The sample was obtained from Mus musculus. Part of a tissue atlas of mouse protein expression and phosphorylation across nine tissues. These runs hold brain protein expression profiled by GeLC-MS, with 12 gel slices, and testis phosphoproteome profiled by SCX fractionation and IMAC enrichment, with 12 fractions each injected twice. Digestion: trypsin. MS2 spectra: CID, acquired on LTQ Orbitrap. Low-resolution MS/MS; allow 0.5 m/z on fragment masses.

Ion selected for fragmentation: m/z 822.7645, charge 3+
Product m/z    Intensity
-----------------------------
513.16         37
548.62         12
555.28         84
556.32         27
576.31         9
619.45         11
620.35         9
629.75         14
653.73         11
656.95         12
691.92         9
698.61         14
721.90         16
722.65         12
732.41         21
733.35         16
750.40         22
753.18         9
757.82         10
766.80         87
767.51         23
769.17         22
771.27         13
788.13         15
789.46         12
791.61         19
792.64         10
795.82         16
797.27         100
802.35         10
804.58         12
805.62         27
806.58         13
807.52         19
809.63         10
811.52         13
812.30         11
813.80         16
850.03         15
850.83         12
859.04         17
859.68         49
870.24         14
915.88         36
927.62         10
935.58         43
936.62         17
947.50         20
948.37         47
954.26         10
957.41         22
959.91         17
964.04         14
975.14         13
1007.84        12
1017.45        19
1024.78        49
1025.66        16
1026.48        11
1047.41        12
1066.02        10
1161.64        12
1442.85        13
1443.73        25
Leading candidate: SIC(cam)YLLGQPEPLAPGTTLPAPDR
Chance of being right: 0.99
Runners-up: none found
Modified residues: carbamidomethylation on C3
Theoretical neutral mass: 2465.2624 Da
Precursor error: +3.7 ppm
Bonds covered: 9 of 22
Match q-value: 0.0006
Protein match: E3 ubiquitin-protein ligase RNF123 (Rnf123, Q5XPI3)
Taxon: Mus musculus
Precursor neutral mass: 2465.272 Da
Stretches of unproven order: S1-L5, P9-E10, P11-L12, G15-L18, P19-R23
Assignments: y10++ 513.16, y11++ 548.62, y5 555.28, y5 iso1 556.32, y13++ 653.73, b13++ 721.90, b6-H2O 732.41, b6 750.40, y15++ 766.80, b7-H2O 789.46, b7 807.52, y17++ 859.04, y18++ 915.88, y9 927.62, b8 935.58, b8 iso1 936.62, y10 1024.78, y10 iso1 1025.66, b10 1161.64, b13 1442.85